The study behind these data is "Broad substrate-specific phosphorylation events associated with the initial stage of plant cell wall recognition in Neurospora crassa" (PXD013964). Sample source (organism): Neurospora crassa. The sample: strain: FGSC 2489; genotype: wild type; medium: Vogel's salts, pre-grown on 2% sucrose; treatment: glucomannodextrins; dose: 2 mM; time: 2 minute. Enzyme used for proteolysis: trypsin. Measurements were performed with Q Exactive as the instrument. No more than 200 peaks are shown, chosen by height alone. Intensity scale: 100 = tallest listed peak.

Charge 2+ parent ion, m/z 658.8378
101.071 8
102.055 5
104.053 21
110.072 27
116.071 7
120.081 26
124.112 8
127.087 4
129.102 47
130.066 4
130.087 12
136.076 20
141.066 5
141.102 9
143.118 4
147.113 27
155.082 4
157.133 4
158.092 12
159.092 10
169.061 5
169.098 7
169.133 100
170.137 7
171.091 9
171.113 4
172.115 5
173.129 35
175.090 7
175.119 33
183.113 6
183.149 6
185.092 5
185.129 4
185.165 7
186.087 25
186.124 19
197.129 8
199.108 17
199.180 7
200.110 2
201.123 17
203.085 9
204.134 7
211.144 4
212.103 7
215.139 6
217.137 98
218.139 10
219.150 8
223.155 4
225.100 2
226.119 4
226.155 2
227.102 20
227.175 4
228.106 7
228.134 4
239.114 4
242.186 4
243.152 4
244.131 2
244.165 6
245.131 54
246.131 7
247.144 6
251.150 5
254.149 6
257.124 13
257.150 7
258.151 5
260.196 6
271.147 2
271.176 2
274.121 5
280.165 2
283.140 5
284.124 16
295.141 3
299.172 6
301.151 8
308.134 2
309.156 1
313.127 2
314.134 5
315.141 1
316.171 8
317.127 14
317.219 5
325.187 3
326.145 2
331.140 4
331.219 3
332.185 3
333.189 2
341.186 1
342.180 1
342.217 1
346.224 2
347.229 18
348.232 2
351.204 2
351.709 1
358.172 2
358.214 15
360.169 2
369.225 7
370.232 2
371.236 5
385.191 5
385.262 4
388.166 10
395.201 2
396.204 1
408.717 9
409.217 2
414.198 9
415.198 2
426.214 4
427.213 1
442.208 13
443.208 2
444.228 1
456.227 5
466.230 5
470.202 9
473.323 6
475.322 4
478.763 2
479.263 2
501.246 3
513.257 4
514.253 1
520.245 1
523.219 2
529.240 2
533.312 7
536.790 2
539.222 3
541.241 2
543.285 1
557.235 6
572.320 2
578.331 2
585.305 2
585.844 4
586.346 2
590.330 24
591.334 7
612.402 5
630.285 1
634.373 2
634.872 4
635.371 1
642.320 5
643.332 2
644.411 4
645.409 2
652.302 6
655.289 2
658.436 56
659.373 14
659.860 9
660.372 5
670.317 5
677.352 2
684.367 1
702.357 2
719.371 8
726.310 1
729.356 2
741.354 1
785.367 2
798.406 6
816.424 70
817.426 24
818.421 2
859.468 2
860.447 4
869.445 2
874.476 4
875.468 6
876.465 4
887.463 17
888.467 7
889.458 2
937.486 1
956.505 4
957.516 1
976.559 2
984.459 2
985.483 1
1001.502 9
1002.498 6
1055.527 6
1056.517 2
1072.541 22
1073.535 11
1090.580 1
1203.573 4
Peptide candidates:
  IMANAPEGWSLK, confident, 99%
Theoretical neutral mass: 1315.6595 Da | Bonds covered: 11 of 11 | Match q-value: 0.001 | Protein match: 2,3-bisphosphoglycerate-independent phosphoglycerate mutase (emp-6, Q7S5B2) | Neutral mass: 1315.661 Da | Order taken from the database: none
Interpreted peaks:
| m/z | ion |
|---|---|
| 147.113 | y1 |
| 260.196 | y2 |
| 347.229 | y3 |
| 533.312 | y4 |
| 590.330 | y5 |
| 719.371 | y6 |
| 816.424 | y7 |
| 408.717 | y7^2 |
| 887.463 | y8 |
| 444.228 | y8^2 |
| 1001.502 | y9 |
| 1072.541 | y10 |
| 1203.573 | y11 |
| 245.131 | b2 |
| 316.171 | b3 |
| 501.246 | b5 |
| 129.102 | y1-H2O |
| 130.087 | y1-NH3 |
| 242.186 | y2-H2O |
| 572.320 | y5-H2O |
| 798.406 | y7-H2O |
| 869.445 | y8-H2O |
| 1055.527 | y10-NH3 |
| 217.137 | a2 |
| 257.124 | internal ANA |
| 283.140 | internal NAP |
| 284.124 | internal PEG |
| 313.127 | internal GWS-H2O |
| 317.127 | internal MAN |
| 331.140 | internal GWS |
| 388.166 | internal MANA |
| 470.202 | internal PEGW |
| 557.235 | internal PEGWS |
| 670.317 | internal PEGWSL |
| 102.055 | imm E |
| 104.053 | imm M |
| 159.092 | imm W |
| 218.139 | a2 13C |
| 348.232 | y3 13C |
| 409.217 | y7^2 13C |
| 591.334 | y5 13C |
| 817.426 | y7 13C |
| 888.467 | y8 13C |
| 1002.498 | y9 13C |
| 1073.535 | y10 13C |